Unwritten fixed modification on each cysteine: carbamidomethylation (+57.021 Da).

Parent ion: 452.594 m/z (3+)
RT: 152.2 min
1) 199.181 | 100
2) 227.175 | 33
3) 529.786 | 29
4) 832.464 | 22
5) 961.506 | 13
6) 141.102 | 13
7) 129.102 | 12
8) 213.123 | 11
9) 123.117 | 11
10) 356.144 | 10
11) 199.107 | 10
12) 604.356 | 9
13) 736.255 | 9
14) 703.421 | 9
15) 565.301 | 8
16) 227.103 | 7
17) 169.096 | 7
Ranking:
1. LLAPEEVFRGPK 99%
Mods: none
Elemental formula: C63H102N16O17
Calculated mass: 1354.7609 Da
Explained intensity: 90%
Backbone bonds with an ion: 6 of 11
From protein: U3 small nucleolar ribonucleoprotein protein MPP10 (Dmel\CG13097, Q9VLK1)
Organism: Drosophila melanogaster
Residues whose order the peaks leave open: F8-K12
Explained peaks:
1) 199.181 | 100 <a2+>
2) 227.175 | 33 <b2+>
3) 529.786 | 29 <y9++>
4) 832.464 | 22 <y7+>
5) 961.506 | 13 <y8+>
6) 141.102 | 13 <AP-CO internal>
7) 129.102 | 12 <y1-H2O+>
8) 213.123 | 11 <unknown>
9) 123.117 | 11 <unknown>
10) 356.144 | 10 <PEE internal>
11) 199.107 | 10 <PE-CO internal>
12) 604.356 | 9 <y5+>
13) 736.255 | 9 <unknown>
14) 703.421 | 9 <y6+>
15) 565.301 | 8 <y10++>
16) 227.103 | 7 <PE internal>
17) 169.096 | 7 <AP internal>

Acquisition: This one is from Drosophila melanogaster. The sample: strain: ovarian somatic cells (OSC); material: nuclear extract; medium: Shields and Sang M3 insect medium with fly extract and FBS; extract: anti-L(3)mbt immunoprecipitate. Digest: trypsin. Mass spectrometer Q Exactive Plus, fragmentation HCD.